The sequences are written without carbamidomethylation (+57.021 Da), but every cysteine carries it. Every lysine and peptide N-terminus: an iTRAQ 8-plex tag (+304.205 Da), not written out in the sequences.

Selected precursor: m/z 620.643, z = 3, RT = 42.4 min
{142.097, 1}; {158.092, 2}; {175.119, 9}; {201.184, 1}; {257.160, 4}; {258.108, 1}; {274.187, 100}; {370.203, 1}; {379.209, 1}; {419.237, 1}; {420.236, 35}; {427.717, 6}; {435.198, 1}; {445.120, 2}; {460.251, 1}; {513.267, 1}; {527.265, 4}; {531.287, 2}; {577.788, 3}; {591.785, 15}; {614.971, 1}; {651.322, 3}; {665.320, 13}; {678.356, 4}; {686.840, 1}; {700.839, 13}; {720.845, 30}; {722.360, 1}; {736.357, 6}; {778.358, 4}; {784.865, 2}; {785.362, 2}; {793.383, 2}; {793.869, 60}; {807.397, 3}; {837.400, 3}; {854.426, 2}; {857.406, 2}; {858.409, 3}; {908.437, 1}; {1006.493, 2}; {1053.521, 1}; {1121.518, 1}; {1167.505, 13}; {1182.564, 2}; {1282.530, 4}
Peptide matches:
* DYRDAQEFAADVR | confident
Mods: only the fixed ones; Monoisotopic mass: 1858.9116 Da; Matched intensity: 88%; Protein: Bromodomain-containing protein 2 (Brd2, Q6MGA9); Residues: 406-418; Neutral mass: 1858.907 Da
Matched peaks: 175.12 [y1], 274.19 [y2], 460.25 [y4], 531.29 [y5], 678.36 [y6], 807.40 [y7], 1006.49 [y9], 1121.52 [y10], 720.85 [y12 2+], 420.24 [b1], 370.20 [b3 2+], 854.43 [b4], 427.72 [b4 2+], 1053.52 [b6], 527.27 [b6 2+], 1182.56 [b7], 591.79 [b7 2+], 665.32 [b8 2+], 700.84 [b9 2+], 736.36 [b10 2+], 793.87 [b11 2+], 158.09 [y1-NH3], 257.16 [y2-NH3], 837.40 [b4-NH3], 908.44 [b5-NH3], 784.87 [b11-H2O 2+], 785.36 [b11-NH3 2+], 614.97 [p-NH3 3+], 258.11 [internal QE], 435.20 [internal YRD]

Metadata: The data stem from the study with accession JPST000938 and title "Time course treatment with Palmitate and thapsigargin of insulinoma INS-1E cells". The sample is from Rattus rattus. Sample details: material: INS-1E insulinoma cells; strain: INS-1E. The proteins were cleaved with trypsin. For these measurements the instrument was LTQ Orbitrap Velos and fragmentation was done by HCD.